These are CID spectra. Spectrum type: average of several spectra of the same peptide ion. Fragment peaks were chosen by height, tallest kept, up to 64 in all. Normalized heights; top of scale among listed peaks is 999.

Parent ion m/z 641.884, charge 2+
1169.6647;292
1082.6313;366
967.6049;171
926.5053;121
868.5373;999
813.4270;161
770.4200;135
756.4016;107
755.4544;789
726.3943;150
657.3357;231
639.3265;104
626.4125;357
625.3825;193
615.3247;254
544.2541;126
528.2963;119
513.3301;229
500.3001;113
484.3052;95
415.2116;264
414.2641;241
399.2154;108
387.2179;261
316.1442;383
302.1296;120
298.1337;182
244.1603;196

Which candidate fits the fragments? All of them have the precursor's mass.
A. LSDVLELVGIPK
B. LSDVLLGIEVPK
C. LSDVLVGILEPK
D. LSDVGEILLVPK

(A)
b and y ion matches: 16 for A, 10 for B, 10 for C and 8 for D.

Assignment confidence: 99%
Fragment ions: y2 +PK at 244.1603, y4 +GI at 414.2641, y5 +V at 513.3301, y6 +L at 626.4125, y7 +E at 755.4544, y8 +L at 868.5373, y9 +V at 967.6049, y9++ at 484.3052, y10 +D at 1082.6313, y11 +S at 1169.6647, b3 +LSD at 316.1442, b4 +V at 415.2116, b5 +L at 528.2963, b6 +E at 657.3357, b7 +L at 770.4200, b9 +VG at 926.5053, b3-H2O at 298.1337, b6-H2O at 639.3265, a4 at 387.2179, a5 at 500.3001, internal SDV at 302.1296, internal ELVG at 399.2154